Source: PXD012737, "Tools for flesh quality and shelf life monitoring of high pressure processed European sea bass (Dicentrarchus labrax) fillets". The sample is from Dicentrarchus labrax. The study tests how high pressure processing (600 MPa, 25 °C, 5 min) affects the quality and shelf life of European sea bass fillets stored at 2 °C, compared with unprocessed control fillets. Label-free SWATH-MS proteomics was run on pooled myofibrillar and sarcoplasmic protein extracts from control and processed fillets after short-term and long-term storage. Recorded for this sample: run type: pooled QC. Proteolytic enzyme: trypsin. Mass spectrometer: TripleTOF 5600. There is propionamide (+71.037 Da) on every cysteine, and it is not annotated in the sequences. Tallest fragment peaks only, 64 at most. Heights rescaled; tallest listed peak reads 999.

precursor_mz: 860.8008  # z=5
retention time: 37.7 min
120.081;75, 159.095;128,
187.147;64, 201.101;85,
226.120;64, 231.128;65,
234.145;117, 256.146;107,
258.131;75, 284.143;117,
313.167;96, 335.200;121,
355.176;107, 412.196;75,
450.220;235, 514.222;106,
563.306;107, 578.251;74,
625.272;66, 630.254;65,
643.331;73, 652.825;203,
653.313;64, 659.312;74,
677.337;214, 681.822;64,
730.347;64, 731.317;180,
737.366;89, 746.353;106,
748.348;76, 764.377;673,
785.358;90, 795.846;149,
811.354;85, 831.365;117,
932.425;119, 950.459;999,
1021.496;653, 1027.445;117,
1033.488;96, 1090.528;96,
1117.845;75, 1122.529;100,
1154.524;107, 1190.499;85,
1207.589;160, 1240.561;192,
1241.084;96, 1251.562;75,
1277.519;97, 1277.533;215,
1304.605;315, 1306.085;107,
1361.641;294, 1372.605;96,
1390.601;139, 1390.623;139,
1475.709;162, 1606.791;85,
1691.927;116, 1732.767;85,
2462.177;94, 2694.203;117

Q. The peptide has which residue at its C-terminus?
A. K (lysine).

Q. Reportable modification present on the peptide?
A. Modifications to report: none.

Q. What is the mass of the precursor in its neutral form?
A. Computed: 4298.968 Da. Method: (m/z − 1.00728) × 5.

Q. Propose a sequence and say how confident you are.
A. NKHMNADTDYSIAEAAFNKGETAMTINGPWAWSNIDTSK
Match probability: 98%

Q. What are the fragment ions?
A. y2 234.145; y4 450.220; y5 563.306; y6 677.337; y7 764.377; y8 950.459; y9 1021.496; y10 1207.589; y11 1304.605; y11^2+ 652.825; y12 1361.641; y13 1475.709; b7 811.354; b9 1027.445; b9^2+ 514.222; b10 1190.499; b11 1277.519; b12 1390.601; b13^2+ 731.317; b14^2+ 795.846; b15^2+ 831.365; b16 1732.767; b16^3+ 578.251; b21^2+ 1154.524; b23^2+ 1240.561; b24^2+ 1306.085; y3-H2O^2+ 159.095; y7-H2O 746.353; b2-NH3 226.120; b11-H2O^2+ 630.254; b12-H2O 1372.605; b25-H2O 2694.203; internal PWA 355.176; internal GPWA 412.196; imm F 120.081

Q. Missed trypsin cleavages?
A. Missed cleavage count: 2; located after K2 and K19.